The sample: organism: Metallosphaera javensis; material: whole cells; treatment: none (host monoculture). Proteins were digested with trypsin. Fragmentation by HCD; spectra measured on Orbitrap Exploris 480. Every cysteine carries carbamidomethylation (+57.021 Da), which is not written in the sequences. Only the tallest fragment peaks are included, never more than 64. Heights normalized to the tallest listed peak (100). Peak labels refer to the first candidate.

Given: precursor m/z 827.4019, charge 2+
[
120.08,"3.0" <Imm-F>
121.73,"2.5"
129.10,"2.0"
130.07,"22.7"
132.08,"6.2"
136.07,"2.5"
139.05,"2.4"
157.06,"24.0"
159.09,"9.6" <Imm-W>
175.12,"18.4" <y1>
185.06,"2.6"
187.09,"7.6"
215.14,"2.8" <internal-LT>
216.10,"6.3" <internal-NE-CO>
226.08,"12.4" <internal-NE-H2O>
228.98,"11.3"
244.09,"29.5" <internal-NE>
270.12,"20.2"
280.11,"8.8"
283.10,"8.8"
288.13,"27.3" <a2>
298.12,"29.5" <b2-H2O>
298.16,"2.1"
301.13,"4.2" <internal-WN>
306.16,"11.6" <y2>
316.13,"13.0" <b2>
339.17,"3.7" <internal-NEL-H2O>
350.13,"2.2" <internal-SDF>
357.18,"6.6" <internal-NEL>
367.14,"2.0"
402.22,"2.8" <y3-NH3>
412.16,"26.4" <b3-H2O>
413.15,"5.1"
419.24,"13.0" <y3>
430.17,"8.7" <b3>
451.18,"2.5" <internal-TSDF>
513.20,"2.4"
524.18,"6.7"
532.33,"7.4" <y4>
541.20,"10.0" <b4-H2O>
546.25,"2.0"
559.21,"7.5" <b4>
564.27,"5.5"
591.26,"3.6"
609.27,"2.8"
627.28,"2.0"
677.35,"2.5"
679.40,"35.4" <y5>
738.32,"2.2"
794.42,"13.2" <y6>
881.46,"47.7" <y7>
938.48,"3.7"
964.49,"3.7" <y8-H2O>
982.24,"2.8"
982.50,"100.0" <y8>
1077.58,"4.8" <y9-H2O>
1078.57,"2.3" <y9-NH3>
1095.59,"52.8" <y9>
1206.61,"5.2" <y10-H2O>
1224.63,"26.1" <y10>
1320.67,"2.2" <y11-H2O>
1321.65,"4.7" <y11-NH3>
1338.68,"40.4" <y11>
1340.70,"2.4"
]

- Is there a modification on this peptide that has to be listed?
  None to report.

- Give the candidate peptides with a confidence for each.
  - EWNELTSDFIIMR	99%

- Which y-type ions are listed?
  y1, y2, y3, y4, y5, y6, y7, y8, y9, y10 and y11.

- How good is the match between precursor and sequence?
  The calculated m/z is 827.4007, so the error is +1.5 ppm.

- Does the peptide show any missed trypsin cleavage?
  No site was missed.

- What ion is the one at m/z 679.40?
  Assignment for m/z 679.40: y5, i.e. the last 5 residues (FIIMR), charge 1+.